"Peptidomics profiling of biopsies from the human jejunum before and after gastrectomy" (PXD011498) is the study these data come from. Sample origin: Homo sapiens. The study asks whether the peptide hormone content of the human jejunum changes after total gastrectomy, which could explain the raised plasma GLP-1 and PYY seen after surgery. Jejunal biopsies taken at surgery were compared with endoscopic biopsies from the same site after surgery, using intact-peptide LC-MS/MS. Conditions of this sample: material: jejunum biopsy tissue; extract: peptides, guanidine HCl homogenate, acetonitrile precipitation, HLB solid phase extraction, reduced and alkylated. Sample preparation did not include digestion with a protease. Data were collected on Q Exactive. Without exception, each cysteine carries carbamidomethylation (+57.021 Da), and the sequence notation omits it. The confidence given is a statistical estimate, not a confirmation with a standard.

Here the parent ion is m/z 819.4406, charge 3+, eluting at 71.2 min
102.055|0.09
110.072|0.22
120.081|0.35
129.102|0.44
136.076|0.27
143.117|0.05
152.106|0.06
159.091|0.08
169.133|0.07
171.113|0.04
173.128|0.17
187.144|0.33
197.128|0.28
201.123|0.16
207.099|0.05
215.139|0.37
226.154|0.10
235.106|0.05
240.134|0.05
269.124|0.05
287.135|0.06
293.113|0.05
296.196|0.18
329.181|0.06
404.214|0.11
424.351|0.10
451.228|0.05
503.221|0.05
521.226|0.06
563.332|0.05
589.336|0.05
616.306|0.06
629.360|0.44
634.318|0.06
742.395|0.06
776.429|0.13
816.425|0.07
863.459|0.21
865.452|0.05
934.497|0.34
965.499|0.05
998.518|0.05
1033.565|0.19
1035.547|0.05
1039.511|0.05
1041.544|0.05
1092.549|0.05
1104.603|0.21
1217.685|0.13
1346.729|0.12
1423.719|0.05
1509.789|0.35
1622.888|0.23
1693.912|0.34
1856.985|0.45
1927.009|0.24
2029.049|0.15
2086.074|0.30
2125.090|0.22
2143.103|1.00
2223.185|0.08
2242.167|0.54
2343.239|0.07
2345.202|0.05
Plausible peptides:
* LTVGGTAYAIYELAVASFPKKQE, very high, 99%
Calculated monoisotopic mass: 2455.2999 Da
Mass error: +0.0 ppm
Protein: Cytochrome c oxidase subunit 7A2, mitochondrial (COX7A2, P14406)
Location: 61-83
Protein's organism: Homo sapiens
Interpreted peaks: imm E 102.055, imm F 120.081, imm Y 136.076, AV-CO internal 143.117, AV internal 171.113, TV-CO internal 173.128, a2 187.144, b2-H2O 197.128, TV internal 201.123, b2 215.139, PK internal 226.154, AY internal 235.106, GGTA internal 287.135, YE internal 293.113, b3-H2O 296.196, AVAS internal 329.181, y3 404.214, y5 629.360, y6 776.429, b9-H2O 816.425, y7 863.459, y8 934.497, y9 1033.565, y10 1104.603, y11 1217.685, y12 1346.729, y13 1509.789, y14 1622.888, y15 1693.912, y16 1856.985, y18 2029.049, y19 2086.074, y20-H2O 2125.090, y20 2143.103, y21 2242.167